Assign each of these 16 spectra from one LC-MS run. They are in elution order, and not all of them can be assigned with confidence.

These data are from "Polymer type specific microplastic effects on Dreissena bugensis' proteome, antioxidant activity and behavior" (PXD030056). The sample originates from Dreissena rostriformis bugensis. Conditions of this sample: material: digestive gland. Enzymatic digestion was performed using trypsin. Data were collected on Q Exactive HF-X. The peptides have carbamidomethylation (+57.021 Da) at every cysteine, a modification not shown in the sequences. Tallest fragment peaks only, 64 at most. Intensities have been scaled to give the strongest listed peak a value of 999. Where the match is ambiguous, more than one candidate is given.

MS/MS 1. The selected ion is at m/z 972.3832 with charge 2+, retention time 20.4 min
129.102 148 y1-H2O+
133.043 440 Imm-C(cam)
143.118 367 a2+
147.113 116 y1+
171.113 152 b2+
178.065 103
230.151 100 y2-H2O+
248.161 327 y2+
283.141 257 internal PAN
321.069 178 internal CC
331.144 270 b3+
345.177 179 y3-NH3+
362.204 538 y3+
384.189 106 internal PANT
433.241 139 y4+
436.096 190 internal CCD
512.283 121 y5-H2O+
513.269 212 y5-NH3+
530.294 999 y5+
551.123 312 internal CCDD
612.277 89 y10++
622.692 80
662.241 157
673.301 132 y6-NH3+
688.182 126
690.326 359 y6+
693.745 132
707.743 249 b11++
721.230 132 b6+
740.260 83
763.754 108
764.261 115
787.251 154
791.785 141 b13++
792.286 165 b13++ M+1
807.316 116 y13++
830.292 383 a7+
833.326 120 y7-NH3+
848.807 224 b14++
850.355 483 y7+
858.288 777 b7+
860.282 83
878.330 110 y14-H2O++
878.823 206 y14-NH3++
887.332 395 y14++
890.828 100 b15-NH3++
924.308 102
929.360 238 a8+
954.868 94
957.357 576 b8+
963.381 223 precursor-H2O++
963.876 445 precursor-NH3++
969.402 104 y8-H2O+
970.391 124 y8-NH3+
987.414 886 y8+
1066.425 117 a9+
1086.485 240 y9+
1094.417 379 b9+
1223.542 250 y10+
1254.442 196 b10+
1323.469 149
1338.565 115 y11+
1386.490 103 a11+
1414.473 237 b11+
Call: AVCCDDHVHCCPANTK - favoured, 75%

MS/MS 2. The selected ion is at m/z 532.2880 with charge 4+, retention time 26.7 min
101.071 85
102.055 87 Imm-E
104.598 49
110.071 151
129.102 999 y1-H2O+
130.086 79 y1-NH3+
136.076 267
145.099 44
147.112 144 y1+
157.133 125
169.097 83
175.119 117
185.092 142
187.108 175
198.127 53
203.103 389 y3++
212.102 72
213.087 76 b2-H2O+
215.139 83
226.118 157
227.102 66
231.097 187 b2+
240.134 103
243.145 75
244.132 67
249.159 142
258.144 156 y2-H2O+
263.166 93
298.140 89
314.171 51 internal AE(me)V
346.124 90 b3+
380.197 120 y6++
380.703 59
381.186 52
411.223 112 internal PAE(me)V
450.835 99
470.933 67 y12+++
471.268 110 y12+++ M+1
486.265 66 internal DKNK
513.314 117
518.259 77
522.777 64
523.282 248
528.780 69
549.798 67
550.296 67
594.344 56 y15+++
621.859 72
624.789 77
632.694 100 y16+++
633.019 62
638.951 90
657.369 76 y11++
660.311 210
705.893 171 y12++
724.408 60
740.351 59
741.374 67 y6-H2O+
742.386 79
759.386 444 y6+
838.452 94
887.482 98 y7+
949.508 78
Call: TEDKNKPAE(me)VIKPEKEEK - probable, 85%
Modifications: methylation on E9; Elemental formula: C92H156N24O33; From protein: Hyaluronan/mRNA-binding protein domain-containing protein (DPMN_092745, A0A9D4R0C1)

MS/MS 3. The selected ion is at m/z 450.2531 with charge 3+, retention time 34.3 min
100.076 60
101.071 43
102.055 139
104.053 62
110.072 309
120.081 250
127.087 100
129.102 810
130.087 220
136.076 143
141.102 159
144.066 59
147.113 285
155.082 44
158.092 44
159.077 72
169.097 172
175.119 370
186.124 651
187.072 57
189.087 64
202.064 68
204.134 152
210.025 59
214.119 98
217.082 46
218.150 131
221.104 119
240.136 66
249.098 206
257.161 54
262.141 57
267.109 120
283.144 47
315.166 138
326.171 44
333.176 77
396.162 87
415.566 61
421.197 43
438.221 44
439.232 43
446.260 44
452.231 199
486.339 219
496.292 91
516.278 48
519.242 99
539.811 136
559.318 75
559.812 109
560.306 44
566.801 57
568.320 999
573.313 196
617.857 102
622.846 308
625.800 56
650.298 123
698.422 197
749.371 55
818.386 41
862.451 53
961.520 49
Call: unassigned

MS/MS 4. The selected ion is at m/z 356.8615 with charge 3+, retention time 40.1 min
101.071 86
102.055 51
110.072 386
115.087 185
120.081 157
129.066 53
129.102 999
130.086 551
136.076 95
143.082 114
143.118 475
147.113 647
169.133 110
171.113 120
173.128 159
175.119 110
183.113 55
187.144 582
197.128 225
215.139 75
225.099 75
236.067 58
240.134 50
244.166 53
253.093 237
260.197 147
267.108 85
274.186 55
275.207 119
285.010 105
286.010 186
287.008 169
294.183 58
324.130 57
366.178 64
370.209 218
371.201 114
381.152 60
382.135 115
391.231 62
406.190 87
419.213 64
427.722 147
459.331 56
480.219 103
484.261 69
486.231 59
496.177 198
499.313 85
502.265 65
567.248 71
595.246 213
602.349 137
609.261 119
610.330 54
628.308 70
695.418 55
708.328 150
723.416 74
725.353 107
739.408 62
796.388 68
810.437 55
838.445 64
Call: not identified

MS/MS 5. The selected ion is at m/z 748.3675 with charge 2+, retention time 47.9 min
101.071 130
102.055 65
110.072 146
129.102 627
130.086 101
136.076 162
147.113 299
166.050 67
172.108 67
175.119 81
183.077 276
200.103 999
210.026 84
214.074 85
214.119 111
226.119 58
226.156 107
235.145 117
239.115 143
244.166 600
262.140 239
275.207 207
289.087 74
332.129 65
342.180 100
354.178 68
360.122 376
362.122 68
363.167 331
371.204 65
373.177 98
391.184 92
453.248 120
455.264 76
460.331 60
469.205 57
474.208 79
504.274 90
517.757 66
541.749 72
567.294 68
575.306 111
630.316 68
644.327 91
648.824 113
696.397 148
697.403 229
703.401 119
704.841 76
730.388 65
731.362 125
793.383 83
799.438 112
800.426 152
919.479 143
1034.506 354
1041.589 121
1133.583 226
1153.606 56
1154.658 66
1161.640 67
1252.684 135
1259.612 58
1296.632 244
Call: unassigned

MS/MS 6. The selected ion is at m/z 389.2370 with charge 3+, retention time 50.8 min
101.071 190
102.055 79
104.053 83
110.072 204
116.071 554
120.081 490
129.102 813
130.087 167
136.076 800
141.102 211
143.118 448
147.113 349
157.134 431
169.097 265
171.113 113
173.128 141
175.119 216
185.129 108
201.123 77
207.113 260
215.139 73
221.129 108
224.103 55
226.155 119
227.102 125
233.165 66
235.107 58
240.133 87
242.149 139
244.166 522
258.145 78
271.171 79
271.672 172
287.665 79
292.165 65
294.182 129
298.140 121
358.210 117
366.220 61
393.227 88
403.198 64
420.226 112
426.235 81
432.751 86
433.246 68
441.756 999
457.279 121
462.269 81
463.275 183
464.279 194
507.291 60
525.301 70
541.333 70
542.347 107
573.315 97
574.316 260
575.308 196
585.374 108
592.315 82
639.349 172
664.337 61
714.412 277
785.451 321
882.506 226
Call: no peptide assigned

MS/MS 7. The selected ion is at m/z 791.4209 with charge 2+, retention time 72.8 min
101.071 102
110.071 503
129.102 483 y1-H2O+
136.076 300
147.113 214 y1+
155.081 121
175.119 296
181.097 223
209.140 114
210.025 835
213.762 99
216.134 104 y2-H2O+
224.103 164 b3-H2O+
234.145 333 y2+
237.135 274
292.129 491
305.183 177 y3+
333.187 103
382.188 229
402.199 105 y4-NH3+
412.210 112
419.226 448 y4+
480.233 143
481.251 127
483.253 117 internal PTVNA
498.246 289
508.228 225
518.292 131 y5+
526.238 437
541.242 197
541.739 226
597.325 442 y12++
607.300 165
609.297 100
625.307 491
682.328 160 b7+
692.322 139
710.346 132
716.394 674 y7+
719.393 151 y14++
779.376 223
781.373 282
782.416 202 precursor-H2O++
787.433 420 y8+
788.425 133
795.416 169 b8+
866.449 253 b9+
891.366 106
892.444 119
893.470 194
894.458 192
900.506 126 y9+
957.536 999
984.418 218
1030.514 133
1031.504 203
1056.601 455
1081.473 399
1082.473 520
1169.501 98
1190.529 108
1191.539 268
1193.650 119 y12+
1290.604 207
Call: GSPFN(-nh3)VPIAPTVNASK - favoured, 70%

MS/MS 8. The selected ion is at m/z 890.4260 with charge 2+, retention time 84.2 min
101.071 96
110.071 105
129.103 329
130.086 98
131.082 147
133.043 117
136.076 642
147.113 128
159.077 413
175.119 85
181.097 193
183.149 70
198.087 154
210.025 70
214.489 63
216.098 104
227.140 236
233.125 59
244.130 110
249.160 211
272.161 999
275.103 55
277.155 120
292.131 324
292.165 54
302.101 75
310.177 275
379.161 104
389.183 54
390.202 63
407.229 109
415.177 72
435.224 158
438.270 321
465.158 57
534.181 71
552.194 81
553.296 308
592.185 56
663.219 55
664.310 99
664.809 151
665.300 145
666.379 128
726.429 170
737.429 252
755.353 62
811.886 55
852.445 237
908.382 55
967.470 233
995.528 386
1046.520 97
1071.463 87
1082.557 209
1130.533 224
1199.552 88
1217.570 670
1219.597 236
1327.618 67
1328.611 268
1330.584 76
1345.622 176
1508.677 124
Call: none found

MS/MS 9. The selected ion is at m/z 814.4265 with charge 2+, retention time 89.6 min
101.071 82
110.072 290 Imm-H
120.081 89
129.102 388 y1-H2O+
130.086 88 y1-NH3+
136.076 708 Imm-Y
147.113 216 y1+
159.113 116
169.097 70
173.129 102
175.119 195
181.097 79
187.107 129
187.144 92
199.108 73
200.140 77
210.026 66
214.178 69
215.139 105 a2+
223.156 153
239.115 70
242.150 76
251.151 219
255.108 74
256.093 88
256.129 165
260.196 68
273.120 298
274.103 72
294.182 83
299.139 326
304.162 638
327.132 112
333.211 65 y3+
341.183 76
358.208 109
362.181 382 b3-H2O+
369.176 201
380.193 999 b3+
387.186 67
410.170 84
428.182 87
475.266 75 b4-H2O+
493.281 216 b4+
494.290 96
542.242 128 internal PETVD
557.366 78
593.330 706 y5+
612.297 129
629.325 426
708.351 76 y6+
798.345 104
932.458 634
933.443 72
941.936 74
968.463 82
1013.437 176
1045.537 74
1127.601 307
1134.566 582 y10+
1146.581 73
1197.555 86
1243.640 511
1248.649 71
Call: EIHLPETVDPYSVK at M+1 - probable, 90%
Modifications: none; Elemental formula: C74H115N17O24; From protein: SHSP domain-containing protein (DPMN_001576, A0A9D4MI12)

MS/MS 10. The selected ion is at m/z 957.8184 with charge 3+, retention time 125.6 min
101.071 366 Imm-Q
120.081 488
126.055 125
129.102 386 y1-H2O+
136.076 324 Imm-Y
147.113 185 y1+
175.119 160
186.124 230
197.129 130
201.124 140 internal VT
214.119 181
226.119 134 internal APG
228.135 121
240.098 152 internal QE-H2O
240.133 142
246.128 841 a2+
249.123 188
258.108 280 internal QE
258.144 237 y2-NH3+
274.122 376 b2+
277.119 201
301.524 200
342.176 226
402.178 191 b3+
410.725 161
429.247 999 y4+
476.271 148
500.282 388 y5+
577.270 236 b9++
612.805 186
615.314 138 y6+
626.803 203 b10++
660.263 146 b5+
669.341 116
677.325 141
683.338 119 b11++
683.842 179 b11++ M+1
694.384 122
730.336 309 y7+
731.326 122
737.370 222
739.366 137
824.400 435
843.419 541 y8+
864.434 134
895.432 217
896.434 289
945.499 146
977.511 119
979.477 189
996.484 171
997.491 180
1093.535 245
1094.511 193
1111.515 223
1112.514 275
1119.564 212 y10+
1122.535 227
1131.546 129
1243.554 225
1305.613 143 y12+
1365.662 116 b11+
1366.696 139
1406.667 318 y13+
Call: CLQEEIHKDVLVTGEYLLDDAPGQK at M+1 - secure, 99%
Modifications: only the fixed ones; Elemental formula: C125H200N32O43S; From protein: GOLD domain-containing protein (DPMN_086615, A0A9D4KQT4)

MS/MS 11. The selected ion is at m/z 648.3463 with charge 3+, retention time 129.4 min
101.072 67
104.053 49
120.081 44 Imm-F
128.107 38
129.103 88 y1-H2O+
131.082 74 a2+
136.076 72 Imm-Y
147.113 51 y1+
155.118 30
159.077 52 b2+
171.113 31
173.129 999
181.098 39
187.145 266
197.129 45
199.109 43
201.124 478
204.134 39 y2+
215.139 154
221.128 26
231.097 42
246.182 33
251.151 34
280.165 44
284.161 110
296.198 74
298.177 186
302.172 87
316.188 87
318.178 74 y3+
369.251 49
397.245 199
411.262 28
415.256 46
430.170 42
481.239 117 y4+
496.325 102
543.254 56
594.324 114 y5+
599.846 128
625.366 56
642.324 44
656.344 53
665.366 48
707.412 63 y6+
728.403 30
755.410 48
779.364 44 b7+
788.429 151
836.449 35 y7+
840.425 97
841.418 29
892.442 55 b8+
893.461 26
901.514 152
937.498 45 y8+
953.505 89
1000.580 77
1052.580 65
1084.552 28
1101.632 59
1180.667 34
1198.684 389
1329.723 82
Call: SATFDKELLTEILYNGK at M+1 - secure, 99%
Modifications: none; Elemental formula: C88H140N20O29; From protein: Acyl-coenzyme A oxidase (DPMN_183113, A0A9D4DHL7)

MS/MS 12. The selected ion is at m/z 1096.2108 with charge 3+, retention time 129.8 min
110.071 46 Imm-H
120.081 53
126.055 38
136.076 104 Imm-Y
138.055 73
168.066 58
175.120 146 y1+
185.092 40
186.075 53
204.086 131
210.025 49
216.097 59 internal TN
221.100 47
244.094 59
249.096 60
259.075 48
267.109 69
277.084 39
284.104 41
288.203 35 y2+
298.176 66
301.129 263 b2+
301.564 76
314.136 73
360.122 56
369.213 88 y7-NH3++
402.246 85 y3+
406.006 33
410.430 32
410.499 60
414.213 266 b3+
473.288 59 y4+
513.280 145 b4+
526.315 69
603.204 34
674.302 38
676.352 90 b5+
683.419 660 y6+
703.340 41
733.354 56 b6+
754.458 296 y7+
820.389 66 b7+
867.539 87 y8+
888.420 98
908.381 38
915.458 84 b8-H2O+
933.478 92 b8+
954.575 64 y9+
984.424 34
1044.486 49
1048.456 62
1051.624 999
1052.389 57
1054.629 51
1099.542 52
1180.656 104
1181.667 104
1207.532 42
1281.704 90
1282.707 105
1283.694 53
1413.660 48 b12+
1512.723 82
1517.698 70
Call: YHLVYGSLYSSE(me)LTNE(me)M(ox)TEASLAPLANIR - outside chance, 35% / YHLVYGSLYSSE(me)LTNEM(ox)TE(me)ASLAPLANIR - outside chance, 35% / YHLVYGSLYSSELTNE(me)M(ox)TE(me)ASLAPLANIR - outside chance, 10%
From protein: FAS1 domain-containing protein (DPMN_136190, A0A9D4G5B9)

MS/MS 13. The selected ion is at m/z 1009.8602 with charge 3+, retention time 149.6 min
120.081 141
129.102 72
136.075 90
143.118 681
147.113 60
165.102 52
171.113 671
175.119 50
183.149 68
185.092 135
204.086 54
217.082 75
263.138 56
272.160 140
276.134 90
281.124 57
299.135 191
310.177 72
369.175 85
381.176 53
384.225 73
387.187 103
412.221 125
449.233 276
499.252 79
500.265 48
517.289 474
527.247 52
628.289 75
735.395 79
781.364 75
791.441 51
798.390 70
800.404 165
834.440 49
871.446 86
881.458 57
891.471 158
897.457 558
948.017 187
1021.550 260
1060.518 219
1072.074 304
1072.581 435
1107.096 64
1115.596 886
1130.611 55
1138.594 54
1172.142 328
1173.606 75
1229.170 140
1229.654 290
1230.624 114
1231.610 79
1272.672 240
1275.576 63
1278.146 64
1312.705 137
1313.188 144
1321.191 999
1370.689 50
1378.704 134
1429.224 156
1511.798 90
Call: not identified

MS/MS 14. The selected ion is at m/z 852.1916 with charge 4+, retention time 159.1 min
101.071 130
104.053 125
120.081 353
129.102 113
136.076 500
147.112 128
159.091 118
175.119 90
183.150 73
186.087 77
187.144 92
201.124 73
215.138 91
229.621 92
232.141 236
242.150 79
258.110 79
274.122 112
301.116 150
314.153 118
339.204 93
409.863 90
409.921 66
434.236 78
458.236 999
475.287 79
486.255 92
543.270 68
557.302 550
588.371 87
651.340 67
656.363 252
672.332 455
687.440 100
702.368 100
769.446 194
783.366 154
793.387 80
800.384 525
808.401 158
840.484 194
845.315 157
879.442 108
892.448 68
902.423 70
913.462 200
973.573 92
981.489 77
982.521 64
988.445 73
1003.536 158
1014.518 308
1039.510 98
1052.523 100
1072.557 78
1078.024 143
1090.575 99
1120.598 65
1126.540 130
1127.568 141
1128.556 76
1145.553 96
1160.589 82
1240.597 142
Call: no confident match

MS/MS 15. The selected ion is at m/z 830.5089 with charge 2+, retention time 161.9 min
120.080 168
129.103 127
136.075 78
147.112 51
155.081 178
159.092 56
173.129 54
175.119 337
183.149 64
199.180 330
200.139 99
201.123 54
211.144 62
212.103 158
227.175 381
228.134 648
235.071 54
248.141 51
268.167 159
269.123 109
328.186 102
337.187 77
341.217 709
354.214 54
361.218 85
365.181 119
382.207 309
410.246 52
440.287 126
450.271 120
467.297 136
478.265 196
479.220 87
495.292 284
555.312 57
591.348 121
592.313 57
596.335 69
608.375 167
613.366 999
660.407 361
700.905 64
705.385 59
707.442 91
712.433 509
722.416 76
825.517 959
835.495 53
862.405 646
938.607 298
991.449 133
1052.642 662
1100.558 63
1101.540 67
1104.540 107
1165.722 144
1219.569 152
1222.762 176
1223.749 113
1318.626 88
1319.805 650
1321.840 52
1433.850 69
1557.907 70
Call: no reliable match

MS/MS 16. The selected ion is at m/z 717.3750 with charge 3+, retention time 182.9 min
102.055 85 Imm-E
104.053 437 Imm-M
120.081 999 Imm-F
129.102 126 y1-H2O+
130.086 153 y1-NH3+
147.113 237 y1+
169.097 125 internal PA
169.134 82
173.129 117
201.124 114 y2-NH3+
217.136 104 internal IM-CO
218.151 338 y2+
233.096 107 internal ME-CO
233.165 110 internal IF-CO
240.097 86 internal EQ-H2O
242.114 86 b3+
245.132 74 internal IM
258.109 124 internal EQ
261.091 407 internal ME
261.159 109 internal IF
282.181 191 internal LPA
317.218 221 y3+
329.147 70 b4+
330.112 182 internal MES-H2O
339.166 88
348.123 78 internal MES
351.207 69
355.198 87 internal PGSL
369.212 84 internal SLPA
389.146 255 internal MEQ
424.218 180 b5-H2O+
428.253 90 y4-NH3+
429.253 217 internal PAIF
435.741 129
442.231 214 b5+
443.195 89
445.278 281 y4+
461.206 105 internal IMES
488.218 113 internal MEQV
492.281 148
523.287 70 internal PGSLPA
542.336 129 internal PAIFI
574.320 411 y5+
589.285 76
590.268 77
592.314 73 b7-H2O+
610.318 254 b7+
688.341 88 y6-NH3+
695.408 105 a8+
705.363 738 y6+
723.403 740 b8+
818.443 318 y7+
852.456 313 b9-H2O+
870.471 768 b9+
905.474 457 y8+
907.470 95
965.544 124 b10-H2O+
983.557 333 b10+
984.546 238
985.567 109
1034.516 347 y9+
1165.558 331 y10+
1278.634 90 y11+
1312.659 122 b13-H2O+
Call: SPGSLPAIFIMESLMEQVAK at M+2 - secure, 99%
Modifications: none; Elemental formula: C96H158N22O29S2; From protein: FAD-binding PCMH-type domain-containing protein (DPMN_053546, A0A9D4CMA9)